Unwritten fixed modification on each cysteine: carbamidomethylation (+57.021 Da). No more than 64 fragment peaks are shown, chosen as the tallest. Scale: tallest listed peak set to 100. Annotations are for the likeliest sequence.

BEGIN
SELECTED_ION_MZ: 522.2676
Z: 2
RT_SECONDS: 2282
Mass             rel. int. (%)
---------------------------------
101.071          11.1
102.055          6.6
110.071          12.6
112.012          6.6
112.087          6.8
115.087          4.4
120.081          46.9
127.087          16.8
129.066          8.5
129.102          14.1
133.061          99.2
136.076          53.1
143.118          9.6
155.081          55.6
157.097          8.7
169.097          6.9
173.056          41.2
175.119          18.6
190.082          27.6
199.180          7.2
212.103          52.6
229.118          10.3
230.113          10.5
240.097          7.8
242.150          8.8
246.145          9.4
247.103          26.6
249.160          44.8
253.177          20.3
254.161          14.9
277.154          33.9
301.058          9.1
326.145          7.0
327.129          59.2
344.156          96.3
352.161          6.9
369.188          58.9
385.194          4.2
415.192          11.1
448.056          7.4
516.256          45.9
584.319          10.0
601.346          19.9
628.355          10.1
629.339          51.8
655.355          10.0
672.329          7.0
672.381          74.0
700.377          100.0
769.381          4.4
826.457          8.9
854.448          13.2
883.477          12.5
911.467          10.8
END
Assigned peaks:
mz,ion
133.061,y1 +N
190.082,y2 +G
247.103,y3 +G
344.156,y4 +P
415.192,y5 +A
254.161,b2 +RP
369.188,b3 +D
516.256,b4 +F
629.339,b5 +I
700.377,b6 +A
854.448,b8 +PG
911.467,b9 +G
173.056,y2-NH3
326.145,y4-H2O
327.129,y4-NH3
352.161,b3-NH3
601.346,a5
672.381,a6
826.457,a8
883.477,a9
127.087,PG-CO internal
155.081,PG internal
169.097,AP internal
212.103,PGG internal
112.087,Imm-R-NH3
120.081,Imm-F
Suggested sequence: RPDFIAPGGN
Confidence in the match: very high, 99%
PTMs: none | Precursor mass error: +1.0 ppm | Explained intensity: 72% | Backbone bonds with an ion: 8 of 9 | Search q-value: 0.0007 | Observed mass: 1042.521 Da | Specificity: one end was not made by the enzyme

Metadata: Sample organism: Synechococcus elongatus PCC 7942 = FACHB-805. Sample details: strain: PCC 7942; material: isolated thylakoid membranes; genotype: wild type; medium: BG11; treatment: growth light (40 µmol photons m-2 s-1); time: 14 days. Enzyme: trypsin. The mass spectrometer used for acquisition was Q Exactive.